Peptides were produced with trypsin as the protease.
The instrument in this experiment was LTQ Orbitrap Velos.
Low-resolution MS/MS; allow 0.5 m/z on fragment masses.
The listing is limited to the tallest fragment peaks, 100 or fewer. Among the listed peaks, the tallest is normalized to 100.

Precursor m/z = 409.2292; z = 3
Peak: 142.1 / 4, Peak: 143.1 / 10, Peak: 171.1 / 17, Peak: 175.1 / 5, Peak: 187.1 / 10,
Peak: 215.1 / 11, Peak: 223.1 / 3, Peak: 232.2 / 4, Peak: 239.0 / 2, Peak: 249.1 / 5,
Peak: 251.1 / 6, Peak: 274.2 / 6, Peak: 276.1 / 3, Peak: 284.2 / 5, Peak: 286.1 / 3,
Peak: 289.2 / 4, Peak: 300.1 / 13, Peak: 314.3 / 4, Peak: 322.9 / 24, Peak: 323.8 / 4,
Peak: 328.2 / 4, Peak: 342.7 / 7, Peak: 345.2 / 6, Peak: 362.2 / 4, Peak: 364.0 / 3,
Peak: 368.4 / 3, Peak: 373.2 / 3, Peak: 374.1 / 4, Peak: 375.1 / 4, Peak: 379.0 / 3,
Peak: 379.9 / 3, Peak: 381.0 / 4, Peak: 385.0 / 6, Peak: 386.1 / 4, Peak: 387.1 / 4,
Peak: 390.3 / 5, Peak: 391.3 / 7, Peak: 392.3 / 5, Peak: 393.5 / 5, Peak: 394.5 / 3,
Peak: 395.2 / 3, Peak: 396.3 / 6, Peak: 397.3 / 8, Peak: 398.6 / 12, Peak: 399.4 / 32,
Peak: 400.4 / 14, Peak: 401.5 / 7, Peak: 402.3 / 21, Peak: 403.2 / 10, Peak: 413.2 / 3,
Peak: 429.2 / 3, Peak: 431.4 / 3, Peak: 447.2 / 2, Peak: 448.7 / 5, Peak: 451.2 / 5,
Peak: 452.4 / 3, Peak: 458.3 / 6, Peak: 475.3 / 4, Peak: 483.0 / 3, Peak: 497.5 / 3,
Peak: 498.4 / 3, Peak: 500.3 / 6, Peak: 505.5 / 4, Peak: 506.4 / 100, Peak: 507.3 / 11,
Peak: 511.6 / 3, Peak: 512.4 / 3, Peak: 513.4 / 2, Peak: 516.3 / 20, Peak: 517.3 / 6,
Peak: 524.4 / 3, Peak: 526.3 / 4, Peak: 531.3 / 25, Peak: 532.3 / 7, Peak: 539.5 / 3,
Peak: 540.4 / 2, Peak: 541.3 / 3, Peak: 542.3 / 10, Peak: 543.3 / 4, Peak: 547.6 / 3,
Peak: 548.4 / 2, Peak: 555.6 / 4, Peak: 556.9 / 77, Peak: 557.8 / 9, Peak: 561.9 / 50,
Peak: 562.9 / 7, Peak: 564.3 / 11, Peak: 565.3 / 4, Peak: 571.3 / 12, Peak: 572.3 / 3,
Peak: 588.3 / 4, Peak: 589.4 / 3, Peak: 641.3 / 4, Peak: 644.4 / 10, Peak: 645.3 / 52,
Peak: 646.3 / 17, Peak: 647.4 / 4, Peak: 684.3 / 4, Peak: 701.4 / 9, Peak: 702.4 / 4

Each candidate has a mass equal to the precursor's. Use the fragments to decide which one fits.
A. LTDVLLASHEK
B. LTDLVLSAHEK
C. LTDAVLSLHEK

A; LTDVLLASHEK.

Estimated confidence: 0.99
Interpreted peaks:
506.4	y9(2+)
556.9	y10(2+)
399.4	y7(2+)
531.3	b10-H2O(2+)
571.3	y5
215.1	b2
187.1	a2
542.3	b5
500.3	y4
543.3	b5 13C
684.3	y6
572.3	y5 13C
413.2	y3
276.1	y2
429.2	b4